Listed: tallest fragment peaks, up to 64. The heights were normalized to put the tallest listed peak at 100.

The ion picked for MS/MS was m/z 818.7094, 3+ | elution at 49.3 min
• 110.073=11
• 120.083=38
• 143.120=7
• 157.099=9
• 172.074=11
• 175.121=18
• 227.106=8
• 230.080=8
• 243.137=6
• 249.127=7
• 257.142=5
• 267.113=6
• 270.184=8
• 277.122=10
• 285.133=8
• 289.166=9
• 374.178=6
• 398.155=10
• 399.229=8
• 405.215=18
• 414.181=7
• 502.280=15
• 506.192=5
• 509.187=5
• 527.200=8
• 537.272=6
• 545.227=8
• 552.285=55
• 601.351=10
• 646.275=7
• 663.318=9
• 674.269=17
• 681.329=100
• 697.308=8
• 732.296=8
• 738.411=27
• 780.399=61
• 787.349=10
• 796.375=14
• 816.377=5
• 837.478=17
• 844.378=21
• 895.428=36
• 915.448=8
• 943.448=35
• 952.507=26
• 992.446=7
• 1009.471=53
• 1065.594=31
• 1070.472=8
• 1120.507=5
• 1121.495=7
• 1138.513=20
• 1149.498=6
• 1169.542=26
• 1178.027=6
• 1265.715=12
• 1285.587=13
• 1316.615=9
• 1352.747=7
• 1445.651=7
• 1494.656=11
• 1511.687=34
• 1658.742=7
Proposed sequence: VGIEMEHFPEFENDVEFTER 0.99
Modifications: none; Chemical formula: C109H156N26O37S; Cleavages seen: 15 of 19; Taxon: Homo sapiens; Precursor neutral mass: 2453.106 Da; Residues whose order the peaks leave open: M5-H7, P9-E10, T18-E19
Peak identities:
110.073,imm(H)
120.083,imm(F)
157.099,b2+
175.121,y1+
227.106,int(PE)
230.080,int(ND)
243.137,int(IE)
249.127,int(FT)
267.113,int(EH)
270.184,b3+
277.122,int(EF)
374.178,int(IEM)
398.155,int(MEH)
399.229,b4+
405.215,y3+
414.181,int(EHF)
506.192,int(FEND)
527.200,int(EMEH)
545.227,int(MEHF)
552.285,y4+
663.318,y5-H2O+
681.329,y5+
732.296,int(PEFEND)
780.399,y6+
796.375,b7+
895.428,y7+
915.448,a8+
943.448,b8+
992.446,y8-NH3+
1009.471,y8+
1120.507,y9-H2O+
1121.495,y9-NH3+
1138.513,y9+
1169.542,b10+
1178.027,y19++
1285.587,y10+
1316.615,b11+
1445.651,b12+
1494.656,y12-NH3+
1511.687,y12+
1658.742,y13+

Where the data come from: Sample: Homo sapiens. Fragmentation | HCD.